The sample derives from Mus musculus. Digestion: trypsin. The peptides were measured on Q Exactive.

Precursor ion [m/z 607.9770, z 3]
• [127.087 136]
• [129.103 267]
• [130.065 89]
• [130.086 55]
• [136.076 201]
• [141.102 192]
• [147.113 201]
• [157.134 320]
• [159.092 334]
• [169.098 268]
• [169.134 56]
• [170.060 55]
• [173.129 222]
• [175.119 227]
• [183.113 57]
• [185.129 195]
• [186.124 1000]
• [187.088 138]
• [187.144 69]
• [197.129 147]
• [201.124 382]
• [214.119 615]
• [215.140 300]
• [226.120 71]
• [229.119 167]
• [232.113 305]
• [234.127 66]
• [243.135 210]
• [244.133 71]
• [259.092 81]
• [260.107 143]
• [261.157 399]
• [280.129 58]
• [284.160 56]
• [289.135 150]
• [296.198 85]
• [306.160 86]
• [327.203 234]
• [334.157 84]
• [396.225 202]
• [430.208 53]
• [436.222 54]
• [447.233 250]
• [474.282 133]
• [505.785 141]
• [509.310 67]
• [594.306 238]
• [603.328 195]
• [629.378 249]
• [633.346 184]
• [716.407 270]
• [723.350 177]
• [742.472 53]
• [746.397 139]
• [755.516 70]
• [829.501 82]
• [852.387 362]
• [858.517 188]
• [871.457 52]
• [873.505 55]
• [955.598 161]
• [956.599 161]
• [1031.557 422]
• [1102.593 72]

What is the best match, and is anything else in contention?
NVISLTENVEEFWNK, probability 0.99

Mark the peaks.
y1-H2O at 129.103, y1-NH3 at 130.086, y1 at 147.113, W immonium at 159.092, a2 at 186.124, b2 at 214.119, y2-NH3 at 244.133, y2 at 261.157, b3 at 327.203, b4-H2O at 396.225, y3-NH3 at 430.208, y3 at 447.233, b5-H2O at 509.310, y4 at 594.306, y5 at 723.350, y6 at 852.387, b8 at 871.457

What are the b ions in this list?
b2, b3 and b8.